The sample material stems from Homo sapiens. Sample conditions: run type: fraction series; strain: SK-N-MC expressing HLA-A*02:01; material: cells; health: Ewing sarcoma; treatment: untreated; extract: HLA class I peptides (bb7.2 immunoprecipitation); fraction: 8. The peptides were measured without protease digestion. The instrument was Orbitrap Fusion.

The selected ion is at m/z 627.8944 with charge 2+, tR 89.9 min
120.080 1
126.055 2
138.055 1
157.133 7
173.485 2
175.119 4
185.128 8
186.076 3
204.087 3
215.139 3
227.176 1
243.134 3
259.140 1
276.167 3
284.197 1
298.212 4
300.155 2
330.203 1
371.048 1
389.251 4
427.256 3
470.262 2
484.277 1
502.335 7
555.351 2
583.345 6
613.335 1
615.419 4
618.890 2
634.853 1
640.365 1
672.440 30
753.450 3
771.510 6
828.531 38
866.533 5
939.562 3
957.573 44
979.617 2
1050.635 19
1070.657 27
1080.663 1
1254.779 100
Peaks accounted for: 175.119 [y1], 276.167 [y2], 389.251 [y3], 502.335 [y4], 615.419 [y5], 672.440 [y6], 771.510 [y7], 828.531 [y8], 957.573 [y9], 1070.657 [y10], 185.128 [b2], 298.212 [b3], 427.256 [b4], 484.277 [b5], 583.345 [b6], 640.365 [b7], 753.450 [b8], 866.533 [b9], 979.617 [b10], 1080.663 [b11], 259.140 [y2-NH3], 939.562 [y9-H2O], 157.133 [a2], 555.351 [a6], 618.890 [precursor-H2O^2+], 1254.779 [precursor], 215.139 [LT internal], 227.176 [LI internal], 243.134 [IE internal], 284.197 [GIL internal], 300.155 [IEG internal]
Putative peptide: ALIEGVGILLTR (prob. 99%)
Error: +2.8 ppm | Backbone bonds with an ion: 10 of 11 | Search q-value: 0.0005 | From protein: Mitochondrial import inner membrane translocase subunit Tim17-B (TIMM17B, O60830) | Protein positions: 124-135 | Neutral mass: 1253.774 Da | Order not shown by the fragments: A1-L2